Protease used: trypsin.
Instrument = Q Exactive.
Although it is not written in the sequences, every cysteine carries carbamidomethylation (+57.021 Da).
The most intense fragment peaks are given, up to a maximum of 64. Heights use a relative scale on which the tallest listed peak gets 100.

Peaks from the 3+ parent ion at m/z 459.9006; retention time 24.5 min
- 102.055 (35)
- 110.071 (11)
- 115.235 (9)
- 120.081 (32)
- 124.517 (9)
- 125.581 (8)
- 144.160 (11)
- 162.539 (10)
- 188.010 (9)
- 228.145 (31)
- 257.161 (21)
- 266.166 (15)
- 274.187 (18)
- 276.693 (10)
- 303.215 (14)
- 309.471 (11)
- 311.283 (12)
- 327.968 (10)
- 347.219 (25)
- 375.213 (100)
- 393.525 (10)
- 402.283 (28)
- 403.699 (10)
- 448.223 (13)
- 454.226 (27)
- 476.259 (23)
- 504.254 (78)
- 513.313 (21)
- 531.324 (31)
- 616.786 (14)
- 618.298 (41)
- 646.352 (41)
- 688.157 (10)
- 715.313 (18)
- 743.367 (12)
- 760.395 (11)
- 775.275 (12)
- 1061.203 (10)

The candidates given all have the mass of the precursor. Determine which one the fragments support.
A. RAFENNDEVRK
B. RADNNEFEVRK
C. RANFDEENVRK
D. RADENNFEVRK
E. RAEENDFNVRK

Candidate A, RAFENNDEVRK.

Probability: 99%
Fragment ions:
375.213	b3+
504.254	b4+
618.298	b5+
646.352	y5+
102.055	imm(E)
120.081	imm(F)
531.324	y4+
228.145	b2+
402.283	y3+
454.226	prec-NH3+++
347.219	a3+
476.259	a4+
513.313	y4-H2O+
257.161	y4-H2O++
715.313	b6-NH3+
266.166	y4++
303.215	y2+
743.367	y6-NH3+
760.395	y6+